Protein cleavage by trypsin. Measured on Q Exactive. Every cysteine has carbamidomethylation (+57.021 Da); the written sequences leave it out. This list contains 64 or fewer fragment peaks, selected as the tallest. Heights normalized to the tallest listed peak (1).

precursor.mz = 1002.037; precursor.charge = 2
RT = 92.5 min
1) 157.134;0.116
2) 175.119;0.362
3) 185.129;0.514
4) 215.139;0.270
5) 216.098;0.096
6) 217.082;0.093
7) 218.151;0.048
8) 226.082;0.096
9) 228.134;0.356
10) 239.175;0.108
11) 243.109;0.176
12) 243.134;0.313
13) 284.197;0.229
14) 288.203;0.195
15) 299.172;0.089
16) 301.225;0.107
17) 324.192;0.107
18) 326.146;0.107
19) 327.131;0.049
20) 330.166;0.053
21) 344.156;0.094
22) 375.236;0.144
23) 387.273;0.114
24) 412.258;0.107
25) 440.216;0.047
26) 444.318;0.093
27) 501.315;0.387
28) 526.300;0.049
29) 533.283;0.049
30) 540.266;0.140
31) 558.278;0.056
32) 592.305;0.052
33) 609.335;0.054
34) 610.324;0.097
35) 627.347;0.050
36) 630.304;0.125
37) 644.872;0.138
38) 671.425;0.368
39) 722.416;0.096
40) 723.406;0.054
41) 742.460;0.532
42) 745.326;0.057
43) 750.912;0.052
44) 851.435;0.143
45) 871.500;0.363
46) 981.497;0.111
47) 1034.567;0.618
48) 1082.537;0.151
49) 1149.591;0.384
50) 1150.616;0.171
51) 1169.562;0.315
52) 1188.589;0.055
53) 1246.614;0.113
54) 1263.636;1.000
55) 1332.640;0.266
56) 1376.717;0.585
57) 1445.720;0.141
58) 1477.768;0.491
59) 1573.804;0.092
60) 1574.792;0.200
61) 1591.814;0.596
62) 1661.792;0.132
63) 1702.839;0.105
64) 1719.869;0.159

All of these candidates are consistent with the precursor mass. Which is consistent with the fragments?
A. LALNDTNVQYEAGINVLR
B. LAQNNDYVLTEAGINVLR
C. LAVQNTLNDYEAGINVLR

Selected: C, LAVQNTLNDYEAGINVLR.

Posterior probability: 0.90
Explained peaks:
- 157.134: a2
- 175.119: y1
- 185.129: b2
- 215.139: internal TL
- 216.098: internal NT
- 228.134: internal VQ
- 243.109: internal QN
- 284.197: b3
- 288.203: y2
- 299.172: internal AVQ
- 326.146: internal QNT-H2O
- 344.156: internal QNT
- 387.273: y3
- 412.258: b4
- 501.315: y4
- 526.300: b5
- 609.335: b6-H2O
- 610.324: b6-NH3
- 627.347: b6
- 671.425: y6
- 722.416: b7-H2O
- 723.406: b7-NH3
- 742.460: y7
- 851.435: y15-H2O²⁺
- 871.500: y8
- 1034.567: y9
- 1149.591: y10
- 1246.614: y11-NH3
- 1263.636: y11
- 1332.640: b12
- 1376.717: y12
- 1477.768: y13
- 1573.804: y14-H2O
- 1574.792: y14-NH3
- 1591.814: y14
- 1702.839: y15-NH3
- 1719.869: y15